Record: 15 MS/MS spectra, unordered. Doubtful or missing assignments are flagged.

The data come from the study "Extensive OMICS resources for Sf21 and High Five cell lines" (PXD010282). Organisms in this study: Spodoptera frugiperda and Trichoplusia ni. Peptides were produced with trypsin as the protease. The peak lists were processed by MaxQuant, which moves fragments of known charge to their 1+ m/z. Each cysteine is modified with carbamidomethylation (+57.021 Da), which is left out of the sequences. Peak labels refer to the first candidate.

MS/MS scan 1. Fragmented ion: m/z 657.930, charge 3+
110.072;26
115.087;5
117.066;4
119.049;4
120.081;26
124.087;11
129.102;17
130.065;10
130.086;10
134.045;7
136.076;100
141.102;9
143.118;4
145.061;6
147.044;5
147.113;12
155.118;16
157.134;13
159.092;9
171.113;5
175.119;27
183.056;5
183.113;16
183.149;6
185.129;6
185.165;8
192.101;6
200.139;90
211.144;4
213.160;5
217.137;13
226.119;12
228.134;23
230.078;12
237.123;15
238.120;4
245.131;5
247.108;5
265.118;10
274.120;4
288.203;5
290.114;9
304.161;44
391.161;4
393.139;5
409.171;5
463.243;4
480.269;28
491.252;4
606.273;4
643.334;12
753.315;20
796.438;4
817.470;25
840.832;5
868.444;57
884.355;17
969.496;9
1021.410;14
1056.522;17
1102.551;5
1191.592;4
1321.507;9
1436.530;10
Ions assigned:
ion	m/z
H immonium	110.072
Y immonium	136.076
y1	175.119
a2	200.139
b2	228.134
internal ND	230.078
y2	304.161
internal YND	393.139
y6	753.315
y7	884.355
y8	1021.410
Peptide matches: {"NIM[+15.9949]LDCGMHMGYNDER": "45%", "NIMLDCGM[+15.9949]HMGYNDER": "45%"}
Neutral mass: 1970.768 Da

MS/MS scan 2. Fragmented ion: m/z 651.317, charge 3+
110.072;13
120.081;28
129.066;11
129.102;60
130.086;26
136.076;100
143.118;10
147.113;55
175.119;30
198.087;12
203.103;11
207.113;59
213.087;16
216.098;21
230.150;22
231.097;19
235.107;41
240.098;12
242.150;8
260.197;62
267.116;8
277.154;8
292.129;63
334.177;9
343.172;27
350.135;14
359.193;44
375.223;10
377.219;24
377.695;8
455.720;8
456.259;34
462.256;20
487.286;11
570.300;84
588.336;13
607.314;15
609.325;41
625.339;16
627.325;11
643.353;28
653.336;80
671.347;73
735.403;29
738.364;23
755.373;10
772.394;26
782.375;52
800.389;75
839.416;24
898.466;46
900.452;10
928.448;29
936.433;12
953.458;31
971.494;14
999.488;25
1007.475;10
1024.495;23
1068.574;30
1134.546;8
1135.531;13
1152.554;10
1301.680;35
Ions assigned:
ion	m/z
F immonium	120.081
y1-H2O	129.102
y1-NH3	130.086
y1	147.113
internal NT-H2O	198.087
internal TE-CO	203.103
internal FS-CO	207.113
internal TE-H2O	213.087
internal NT	216.098
internal TE	231.097
internal FS	235.107
y2	260.197
b3	343.172
internal FSD	350.135
y3	375.223
b8-H2O 2+	455.720
b4	456.259
y4	462.256
b5	570.300
y5	609.325
a6	643.353
b6-H2O	653.336
b6	671.347
y6	738.364
a7	772.394
b7-H2O	782.375
b7	800.389
y7	839.416
a8	900.452
b8	928.448
y8-NH3	936.433
y8	953.458
a9	971.494
b9	999.488
y9-NH3	1007.475
y9	1024.495
y10-H2O	1134.546
y10-NH3	1135.531
y10	1152.554
Peptide matches: {"RGELNTEQANTEFSDIK": "99%"}
Monoisotopic mass: 1950.9283 Da; Intensity explained: 67%; Organism: Spodoptera frugiperda; Neutral mass: 1950.929 Da

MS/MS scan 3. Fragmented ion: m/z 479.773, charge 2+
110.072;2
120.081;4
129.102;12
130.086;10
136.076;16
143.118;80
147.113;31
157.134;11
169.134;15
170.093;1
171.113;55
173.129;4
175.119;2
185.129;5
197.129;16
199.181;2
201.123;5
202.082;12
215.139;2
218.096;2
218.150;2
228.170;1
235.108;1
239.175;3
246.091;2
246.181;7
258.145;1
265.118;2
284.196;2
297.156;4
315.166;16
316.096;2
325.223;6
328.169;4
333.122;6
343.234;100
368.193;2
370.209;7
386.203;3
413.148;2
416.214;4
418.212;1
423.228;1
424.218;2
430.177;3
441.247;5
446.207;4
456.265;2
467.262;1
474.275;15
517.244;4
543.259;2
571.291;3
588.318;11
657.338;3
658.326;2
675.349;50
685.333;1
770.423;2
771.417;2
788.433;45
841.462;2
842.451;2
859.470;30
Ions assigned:
ion	m/z
y1-H2O	129.102
y1-NH3	130.086
a2	143.118
y1	147.113
internal AL-CO	157.134
internal PV-CO	169.134
b2	171.113
internal LS-CO	173.129
internal AL	185.129
internal PV	197.129
internal LS	201.123
internal SN	202.082
internal NM-CO	218.096
y2-H2O	228.170
internal NM	246.091
y2	246.181
b3	284.196
internal LSN-H2O	297.156
internal LSN	315.166
y3-H2O	325.223
internal MPV	328.169
internal SNM	333.122
y3	343.234
y7-NH3 2+	386.203
internal SNMP	430.177
internal LSNM	446.207
y4-H2O	456.265
b5-H2O	467.262
y4	474.275
y5-NH3	571.291
y5	588.318
y6-H2O	657.338
y6-NH3	658.326
y6	675.349
y7-H2O	770.423
y7	788.433
y8-H2O	841.462
y8-NH3	842.451
y8	859.470
Peptide matches: {"VALSNMPVK": "99%"}
Monoisotopic mass: 957.5317 Da; Intensity explained: 89%; Neutral mass: 957.531 Da

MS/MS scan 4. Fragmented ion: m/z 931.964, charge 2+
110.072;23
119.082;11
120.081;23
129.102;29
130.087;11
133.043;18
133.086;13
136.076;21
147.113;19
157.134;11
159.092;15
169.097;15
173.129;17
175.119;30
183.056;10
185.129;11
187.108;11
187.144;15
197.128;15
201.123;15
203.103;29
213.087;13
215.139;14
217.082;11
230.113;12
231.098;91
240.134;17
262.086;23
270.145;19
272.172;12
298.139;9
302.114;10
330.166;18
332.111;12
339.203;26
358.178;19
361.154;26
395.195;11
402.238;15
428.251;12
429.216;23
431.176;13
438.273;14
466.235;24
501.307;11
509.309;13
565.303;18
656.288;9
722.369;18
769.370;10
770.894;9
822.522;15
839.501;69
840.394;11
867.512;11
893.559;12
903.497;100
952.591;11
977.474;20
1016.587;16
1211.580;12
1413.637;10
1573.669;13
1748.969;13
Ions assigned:
ion	m/z
y1-H2O	129.102
y1-NH3	130.087
y1	147.113
W immonium	159.092
a2	203.103
b2-H2O	213.087
b2	231.098
internal PAA	240.134
b3	330.166
internal SED	332.111
internal PAAV	339.203
y3	395.195
y4-CH4SO	402.238
internal VSED	431.176
internal PAAVV	438.273
y4	466.235
y5-CH4SO	501.307
internal PAAVVA	509.309
y5	565.303
y9-CH4SO	839.501
y9	903.497
y10	1016.587
Peptide matches: {"TEVSEDWLPAAVVAM[+15.9949]TK": "99%"}
Monoisotopic mass: 1861.9132 Da; Intensity explained: 48%; Neutral mass: 1861.913 Da

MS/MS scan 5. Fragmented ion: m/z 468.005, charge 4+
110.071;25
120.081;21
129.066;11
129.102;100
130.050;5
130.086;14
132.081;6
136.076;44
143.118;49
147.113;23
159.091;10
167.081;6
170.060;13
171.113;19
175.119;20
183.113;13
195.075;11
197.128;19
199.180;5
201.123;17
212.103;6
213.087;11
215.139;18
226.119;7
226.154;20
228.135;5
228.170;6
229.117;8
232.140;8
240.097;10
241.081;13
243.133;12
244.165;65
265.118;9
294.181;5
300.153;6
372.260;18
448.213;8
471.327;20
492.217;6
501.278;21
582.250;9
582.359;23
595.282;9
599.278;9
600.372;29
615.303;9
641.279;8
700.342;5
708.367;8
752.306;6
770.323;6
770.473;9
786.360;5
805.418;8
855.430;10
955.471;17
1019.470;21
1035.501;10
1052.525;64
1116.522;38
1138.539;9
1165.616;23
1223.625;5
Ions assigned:
ion	m/z
y1-H2O	129.102
y1-NH3	130.086
y1	147.113
y2-H2O	226.154
b2-H2O	240.097
b2-NH3	241.081
y2	244.165
internal EGL	300.153
y3	372.260
y4	471.327
b5-H2O	582.250
y5-H2O	582.359
y5	600.372
y7	770.473
b10-H2O	1138.539
Peptide matches: {"QEINDKLEEGLEVKPK": "90%"}
Monoisotopic mass: 1867.9891 Da; Intensity explained: 35%; Neutral mass: 1867.991 Da

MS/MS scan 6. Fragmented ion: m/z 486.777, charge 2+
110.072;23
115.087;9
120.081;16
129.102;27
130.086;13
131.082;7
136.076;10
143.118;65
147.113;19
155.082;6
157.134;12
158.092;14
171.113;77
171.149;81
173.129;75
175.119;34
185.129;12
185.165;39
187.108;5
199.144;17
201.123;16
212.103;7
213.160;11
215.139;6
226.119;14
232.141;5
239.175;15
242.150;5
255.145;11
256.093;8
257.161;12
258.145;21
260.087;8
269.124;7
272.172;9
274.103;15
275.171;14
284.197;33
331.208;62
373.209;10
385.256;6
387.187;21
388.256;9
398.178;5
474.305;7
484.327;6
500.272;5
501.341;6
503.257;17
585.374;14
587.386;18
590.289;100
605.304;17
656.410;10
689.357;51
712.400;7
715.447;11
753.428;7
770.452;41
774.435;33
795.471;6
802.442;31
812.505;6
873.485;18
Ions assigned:
ion	m/z
a2	143.118
y1-NH3	158.092
b2	171.113
y1	175.119
y2	232.141
internal SGD	260.087
b3	284.197
y3	331.208
y5	503.257
y6	590.289
y7	689.357
y8	802.442
y9	873.485
Peptide matches: {"VALVSGDVGR": "99%"}
Monoisotopic mass: 971.5400 Da; Intensity explained: 40%; Neutral mass: 971.539 Da

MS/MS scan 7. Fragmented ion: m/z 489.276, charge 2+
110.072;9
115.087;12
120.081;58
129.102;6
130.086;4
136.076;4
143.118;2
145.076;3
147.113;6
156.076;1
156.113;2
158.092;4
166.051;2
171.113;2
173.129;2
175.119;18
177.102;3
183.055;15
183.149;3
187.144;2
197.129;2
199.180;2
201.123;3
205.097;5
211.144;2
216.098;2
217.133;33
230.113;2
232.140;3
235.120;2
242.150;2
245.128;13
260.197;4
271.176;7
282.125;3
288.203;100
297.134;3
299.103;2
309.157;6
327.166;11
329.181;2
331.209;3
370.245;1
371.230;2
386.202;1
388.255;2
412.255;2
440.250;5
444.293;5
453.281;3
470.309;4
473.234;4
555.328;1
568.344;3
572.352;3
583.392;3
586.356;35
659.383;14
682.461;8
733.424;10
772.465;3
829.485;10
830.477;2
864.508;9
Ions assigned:
ion	m/z
F immonium	120.081
y1-H2O	129.102
y1-NH3	130.086
y1	147.113
a2	217.133
b2	245.128
y2	260.197
internal PTQ-H2O	309.157
internal PTQ	327.166
y3-H2O	370.245
y3-NH3	371.230
y3	388.255
internal PTQI	440.250
y5-H2O	568.344
y5	586.356
y6	733.424
y7	830.477
Peptide matches: {"FPFPTQIK": "99%"}
Monoisotopic mass: 976.5382 Da; Intensity explained: 40%; Neutral mass: 976.537 Da

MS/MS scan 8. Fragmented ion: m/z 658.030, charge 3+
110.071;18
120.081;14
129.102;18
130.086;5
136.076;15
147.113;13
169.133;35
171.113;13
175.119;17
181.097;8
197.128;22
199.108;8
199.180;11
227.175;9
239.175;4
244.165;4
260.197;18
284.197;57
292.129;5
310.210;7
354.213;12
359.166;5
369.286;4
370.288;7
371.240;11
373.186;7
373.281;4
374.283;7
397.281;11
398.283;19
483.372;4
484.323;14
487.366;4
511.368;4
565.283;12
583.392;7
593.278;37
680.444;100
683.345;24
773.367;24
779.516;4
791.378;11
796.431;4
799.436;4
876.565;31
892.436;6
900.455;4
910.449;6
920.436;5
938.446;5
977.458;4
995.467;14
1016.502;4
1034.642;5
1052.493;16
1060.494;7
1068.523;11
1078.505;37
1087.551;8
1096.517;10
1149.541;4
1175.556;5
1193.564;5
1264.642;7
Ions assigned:
ion	m/z
H immonium	110.071
F immonium	120.081
internal PV-CO	169.133
internal PT-CO	171.113
y1	175.119
internal PT-H2O	181.097
internal PV	197.128
internal PT	199.108
internal PVL	310.210
y3-NH3	354.213
b3	359.166
y3	371.240
y4	484.323
a5	565.283
y5	583.392
b5	593.278
y6	680.444
b7-H2O	773.367
y7	779.516
b7	791.378
y8	876.565
a8	910.449
b8-H2O	920.436
b8	938.446
b9-H2O	977.458
b9	995.467
y10	1034.642
a10	1068.523
b10-H2O	1078.505
b10	1096.517
b11-H2O	1175.556
b11	1193.564
Peptide matches: {"SDRPHPTFGTPVPVLPVR": "99%"}
Monoisotopic mass: 1971.0690 Da; Intensity explained: 62%; Neutral mass: 1971.068 Da

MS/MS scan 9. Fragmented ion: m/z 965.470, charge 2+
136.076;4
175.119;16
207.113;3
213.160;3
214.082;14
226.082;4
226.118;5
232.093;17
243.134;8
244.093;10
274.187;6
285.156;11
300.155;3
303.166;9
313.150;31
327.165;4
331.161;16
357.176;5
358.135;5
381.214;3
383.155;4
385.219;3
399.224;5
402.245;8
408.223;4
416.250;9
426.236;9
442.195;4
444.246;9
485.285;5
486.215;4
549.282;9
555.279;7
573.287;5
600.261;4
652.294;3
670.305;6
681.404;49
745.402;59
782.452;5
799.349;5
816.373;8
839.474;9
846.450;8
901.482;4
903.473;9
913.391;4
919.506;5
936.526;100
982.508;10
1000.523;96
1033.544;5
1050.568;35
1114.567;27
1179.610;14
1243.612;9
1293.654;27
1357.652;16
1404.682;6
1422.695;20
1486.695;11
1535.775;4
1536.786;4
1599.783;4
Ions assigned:
ion	m/z
y1	175.119
internal VL	213.160
b3-H2O	214.082
internal EN-H2O	226.082
b3	232.093
internal LE	243.134
internal EN	244.093
y2	274.187
a4	303.166
b4-H2O	313.150
b4	331.161
internal LEN	357.176
internal NEN	358.135
y3-NH3	385.219
y3	402.245
a5	416.250
b5-H2O	426.236
b5	444.246
y4-CH4SO	485.285
internal LENE	486.215
y4	549.282
b6-H2O	555.279
b6	573.287
b7-NH3	670.305
y6-CH4SO	681.404
y6	745.402
y7-CH4SO	782.452
b8-NH3	799.349
b8	816.373
y8-CH4SO	839.474
y7	846.450
y8	903.473
b9-NH3	913.391
y9-CH4SO	936.526
y9-H2O	982.508
y9	1000.523
y10-CH4SO	1050.568
y10	1114.567
y11-CH4SO	1179.610
y11	1243.612
y12-CH4SO	1293.654
y12	1357.652
y13-CH4SO	1422.695
y13	1486.695
y14-CH4SO	1535.775
y14-CH4SO iso1	1536.786
y14	1599.783
Peptide matches: {"SGSVLENENPGTPVM[+15.9949]QVR": "99%"}
Monoisotopic mass: 1928.9262 Da; Intensity explained: 91%; Neutral mass: 1928.925 Da

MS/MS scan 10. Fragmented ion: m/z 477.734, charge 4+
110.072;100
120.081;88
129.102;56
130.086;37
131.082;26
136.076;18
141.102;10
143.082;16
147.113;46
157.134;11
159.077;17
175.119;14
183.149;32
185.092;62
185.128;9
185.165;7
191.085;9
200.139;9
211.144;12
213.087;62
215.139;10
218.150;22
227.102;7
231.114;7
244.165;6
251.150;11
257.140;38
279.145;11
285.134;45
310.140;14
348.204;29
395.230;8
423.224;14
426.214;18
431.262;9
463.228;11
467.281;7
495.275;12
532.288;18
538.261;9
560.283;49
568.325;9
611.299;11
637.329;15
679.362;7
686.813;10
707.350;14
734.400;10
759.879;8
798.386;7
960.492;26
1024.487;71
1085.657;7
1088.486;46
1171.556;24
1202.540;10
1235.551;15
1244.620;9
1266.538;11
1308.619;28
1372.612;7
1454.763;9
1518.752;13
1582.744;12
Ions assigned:
ion	m/z
H immonium	110.072
F immonium	120.081
y1-H2O	129.102
y1-NH3	130.086
y1	147.113
a2	183.149
y2-H2O	200.139
b2	211.144
y2	218.150
internal PDP	310.140
internal PIH	348.204
a4	395.230
b4	423.224
y4	431.262
internal DPIH	463.228
internal PIHF	495.275
internal PDPIH	560.283
y5	568.325
y11 2+	686.813
internal PDPIHF	707.350
y9-CH4SO	1024.487
y9	1088.486
y10-CH4SO	1171.556
y10	1235.551
y11-CH4SO	1308.619
y11	1372.612
y13-CH4SO	1518.752
y13	1582.744
Peptide matches: {"IPDPIHFPEM[+15.9949]M[+15.9949]HNVAK": "99%"}
Monoisotopic mass: 1906.9070 Da; Intensity explained: 58%; Neutral mass: 1906.907 Da

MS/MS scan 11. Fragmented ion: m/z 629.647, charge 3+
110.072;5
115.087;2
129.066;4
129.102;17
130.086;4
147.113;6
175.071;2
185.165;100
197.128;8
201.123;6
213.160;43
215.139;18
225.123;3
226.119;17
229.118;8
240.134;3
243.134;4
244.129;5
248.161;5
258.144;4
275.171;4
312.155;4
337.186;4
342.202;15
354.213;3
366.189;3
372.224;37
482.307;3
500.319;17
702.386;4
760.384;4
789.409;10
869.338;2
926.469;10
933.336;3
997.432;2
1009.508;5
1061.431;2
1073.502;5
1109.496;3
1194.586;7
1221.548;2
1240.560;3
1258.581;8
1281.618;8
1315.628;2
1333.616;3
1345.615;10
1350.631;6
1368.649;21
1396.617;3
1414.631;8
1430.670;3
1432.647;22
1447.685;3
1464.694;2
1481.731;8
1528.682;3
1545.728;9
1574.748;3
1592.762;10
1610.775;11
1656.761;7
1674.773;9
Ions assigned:
ion	m/z
H immonium	110.072
y1-H2O	129.102
y1-NH3	130.086
y1	147.113
internal SS	175.071
a2	185.165
internal IS	201.123
b2	213.160
internal EI-CO	215.139
internal EI-H2O	225.123
internal PQ	226.119
internal VE	229.118
internal EI	243.134
internal DK	244.129
y2-NH3	258.144
y2	275.171
b3	342.202
y3-H2O	354.213
y3	372.224
y4-H2O	482.307
y4	500.319
y7	789.409
y8	926.469
y9-CH4SO	1009.508
y9	1073.502
y11-CH4SO	1194.586
y11	1258.581
y12-CH4SO	1281.618
y12	1345.615
y13-CH4SO	1368.649
y13-H2O	1414.631
y13	1432.647
y14-CH4SO	1481.731
y14	1545.728
y15-CH4SO	1610.775
y15-H2O	1656.761
y15	1674.773
Peptide matches: {"LVEISSGQM[+15.9949]HSSDKPQK": "99%"}
Monoisotopic mass: 1885.9204 Da; Intensity explained: 83%; Neutral mass: 1885.919 Da

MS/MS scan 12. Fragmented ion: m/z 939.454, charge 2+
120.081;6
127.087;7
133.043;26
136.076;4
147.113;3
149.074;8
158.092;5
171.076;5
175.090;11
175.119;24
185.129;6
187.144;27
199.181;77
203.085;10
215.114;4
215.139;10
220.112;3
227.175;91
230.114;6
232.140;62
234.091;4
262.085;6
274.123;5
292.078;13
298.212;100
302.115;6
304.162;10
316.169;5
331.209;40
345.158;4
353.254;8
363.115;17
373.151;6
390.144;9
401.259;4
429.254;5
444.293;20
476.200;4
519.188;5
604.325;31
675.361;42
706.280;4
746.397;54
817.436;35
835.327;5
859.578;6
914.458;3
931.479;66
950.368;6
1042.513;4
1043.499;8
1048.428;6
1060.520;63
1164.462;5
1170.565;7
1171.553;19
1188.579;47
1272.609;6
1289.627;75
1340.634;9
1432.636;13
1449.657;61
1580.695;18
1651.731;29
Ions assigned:
ion	m/z
C(cam) immonium	133.043
y1-NH3	158.092
internal AM-CO	175.090
y1	175.119
internal IA	185.129
a2	199.181
internal AM	203.085
y2-NH3	215.114
b2	227.175
internal TQ	230.114
y2	232.140
internal CT-CO	234.091
internal CT	262.085
internal CI	274.123
internal MC	292.078
b3	298.212
internal IAM	316.169
y3	331.209
internal ACI	345.158
internal AMC	363.115
internal CTQ	390.144
a4	401.259
b4	429.254
y4	444.293
internal IAMC	476.200
internal CTQE	519.188
y5	604.325
y6	675.361
y7	746.397
y8	817.436
y9-NH3	914.458
y9	931.479
y10-H2O	1042.513
y10-NH3	1043.499
y10	1060.520
y11-H2O	1170.565
y11-NH3	1171.553
y11	1188.579
y12-NH3	1272.609
y12	1289.627
y13-NH3	1432.636
y13	1449.657
y14	1580.695
y15	1651.731
Peptide matches: {"LIAMCTQENAAACIVGR": "99%"}
Monoisotopic mass: 1876.8958 Da; Intensity explained: 89%; Neutral mass: 1876.893 Da

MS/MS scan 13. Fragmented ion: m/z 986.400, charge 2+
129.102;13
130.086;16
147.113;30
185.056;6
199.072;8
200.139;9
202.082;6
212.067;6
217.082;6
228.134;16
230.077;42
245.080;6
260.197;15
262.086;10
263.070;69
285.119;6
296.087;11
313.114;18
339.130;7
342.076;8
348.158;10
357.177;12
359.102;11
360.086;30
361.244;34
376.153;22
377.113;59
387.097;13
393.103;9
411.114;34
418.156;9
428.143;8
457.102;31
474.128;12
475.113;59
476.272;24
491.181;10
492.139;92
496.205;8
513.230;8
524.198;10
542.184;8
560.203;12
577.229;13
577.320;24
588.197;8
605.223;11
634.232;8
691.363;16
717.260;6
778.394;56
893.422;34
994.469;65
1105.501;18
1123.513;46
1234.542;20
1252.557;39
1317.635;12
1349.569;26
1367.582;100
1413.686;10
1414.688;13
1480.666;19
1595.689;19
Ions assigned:
ion	m/z
y1-H2O	129.102
y1-NH3	130.086
y1	147.113
internal TD-H2O	199.072
a2	202.082
b2-H2O	212.067
internal TD	217.082
b2	230.077
y2	260.197
internal NM[+15.9949]	262.086
internal M[+15.9949]D	263.070
b3-CH4SO	313.114
b3-H2O	359.102
b3-NH3	360.086
y3	361.244
internal M[+15.9949]DI	376.153
b3	377.113
internal TDSN	418.156
b4-CH4SO	428.143
b4-H2O	474.128
b4-NH3	475.113
y4	476.272
internal M[+15.9949]DID	491.181
b4	492.139
a5	577.229
y5	577.320
b5-NH3	588.197
b5	605.223
y6	691.363
y7	778.394
y8	893.422
y9	994.469
y10-H2O	1105.501
y10	1123.513
y11-H2O	1234.542
y11	1252.557
y12-H2O	1349.569
y12	1367.582
y13	1480.666
y14	1595.689
Peptide matches: {"DNM[+15.9949]DIDEETDSNTDTIK": "99%"}
Monoisotopic mass: 1970.7899 Da; Intensity explained: 80%; Neutral mass: 1970.785 Da

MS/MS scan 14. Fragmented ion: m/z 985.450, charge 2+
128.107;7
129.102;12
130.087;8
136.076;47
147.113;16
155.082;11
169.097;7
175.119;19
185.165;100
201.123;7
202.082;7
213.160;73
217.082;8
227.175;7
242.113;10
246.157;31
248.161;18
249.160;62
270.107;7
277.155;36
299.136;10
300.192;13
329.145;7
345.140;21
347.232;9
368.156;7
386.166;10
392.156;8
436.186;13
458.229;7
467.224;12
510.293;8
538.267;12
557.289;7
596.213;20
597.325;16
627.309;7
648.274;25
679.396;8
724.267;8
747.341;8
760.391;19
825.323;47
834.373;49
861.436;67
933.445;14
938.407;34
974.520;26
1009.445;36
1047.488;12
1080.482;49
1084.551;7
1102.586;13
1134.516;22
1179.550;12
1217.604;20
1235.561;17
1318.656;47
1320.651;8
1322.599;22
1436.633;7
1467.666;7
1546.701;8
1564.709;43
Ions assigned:
ion	m/z
y1-H2O	129.102
y1-NH3	130.087
Y immonium	136.076
y1	147.113
internal GSG	202.082
internal PGS	242.113
a2	249.160
b2	277.155
internal PGSG	299.136
internal PGSGS	386.166
y3	436.186
y4	596.213
y6	825.323
y7	938.407
y8	1009.445
y9	1080.482
y10	1179.550
y14	1467.666
y15-H2O	1546.701
y15	1564.709
Peptide matches: {"YLEPGSGSVAALTQCCEK": "99%"}
Monoisotopic mass: 1968.8921 Da; Intensity explained: 37%; Neutral mass: 1968.885 Da

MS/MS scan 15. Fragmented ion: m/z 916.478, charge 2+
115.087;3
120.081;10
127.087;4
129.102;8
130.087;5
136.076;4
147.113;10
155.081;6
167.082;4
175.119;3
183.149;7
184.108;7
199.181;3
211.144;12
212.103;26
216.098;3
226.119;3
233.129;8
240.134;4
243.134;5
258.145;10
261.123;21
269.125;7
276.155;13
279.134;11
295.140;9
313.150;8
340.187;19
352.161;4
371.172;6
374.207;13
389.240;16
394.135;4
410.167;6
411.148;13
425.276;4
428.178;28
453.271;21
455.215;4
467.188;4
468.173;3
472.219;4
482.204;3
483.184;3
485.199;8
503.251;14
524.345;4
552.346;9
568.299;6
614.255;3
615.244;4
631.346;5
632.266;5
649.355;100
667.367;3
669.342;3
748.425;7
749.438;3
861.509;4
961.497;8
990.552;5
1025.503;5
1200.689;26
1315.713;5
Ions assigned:
ion	m/z
F immonium	120.081
y1-H2O	129.102
y1-NH3	130.087
Y immonium	136.076
y1	147.113
y2-H2O	258.145
internal GPN	269.125
y2	276.155
internal PNT-H2O	295.140
internal PNT	313.150
internal PLE	340.187
internal PYL	374.207
y3	389.240
internal PNTD	428.178
internal PLEL	453.271
internal DPLE	455.215
internal PYLE	503.251
b6-H2O	614.255
b6-NH3	615.244
y5-H2O	631.346
b6	632.266
y5	649.355
y6	748.425
y7	861.509
y8	990.552
y10	1200.689
y11	1315.713
Peptide matches: {"FGPNTDPLELVPYLEK": "99%"}
Monoisotopic mass: 1830.9404 Da; Intensity explained: 61%; Neutral mass: 1830.941 Da